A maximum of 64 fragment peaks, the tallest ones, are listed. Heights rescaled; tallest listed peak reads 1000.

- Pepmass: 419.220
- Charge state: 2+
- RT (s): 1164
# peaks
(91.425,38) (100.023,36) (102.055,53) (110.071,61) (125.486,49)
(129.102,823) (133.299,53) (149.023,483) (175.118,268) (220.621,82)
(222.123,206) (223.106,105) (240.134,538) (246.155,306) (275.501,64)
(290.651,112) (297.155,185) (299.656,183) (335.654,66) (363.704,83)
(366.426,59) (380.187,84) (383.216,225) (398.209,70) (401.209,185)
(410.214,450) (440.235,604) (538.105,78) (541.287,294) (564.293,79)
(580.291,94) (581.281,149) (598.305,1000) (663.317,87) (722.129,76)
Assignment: (pyro)-QKGTGHAR
Reliability: confident, 99%
Elemental formula: C34H56N14O11
Monoisotopic mass: 836.4253 Da
Share of listed intensity explained: 70%
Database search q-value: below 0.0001
Residues the ladder does not order: none
Fragment assignments:
imm(H): 110.071
y1: 175.118
y4^2: 220.621
b2-18: 222.123
b2-17: 223.106
b2: 240.134
y2: 246.155
y6-18^2: 290.651
b3: 297.155
y6^2: 299.656
y7^2: 363.704
b4-18: 380.187
y3: 383.216
precursor-18^2: 410.214
y4: 440.235
y5: 541.287
y6-18: 580.291
y6-17: 581.281
y6: 598.305
b7: 663.317

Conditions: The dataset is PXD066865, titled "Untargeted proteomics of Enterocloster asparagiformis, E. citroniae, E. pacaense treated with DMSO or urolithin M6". Sample conditions: material: cell lysate; treatment: vehicle (DMSO); time: 4 h. Digestion of the proteins employed trypsin. Instrument: Orbitrap Fusion.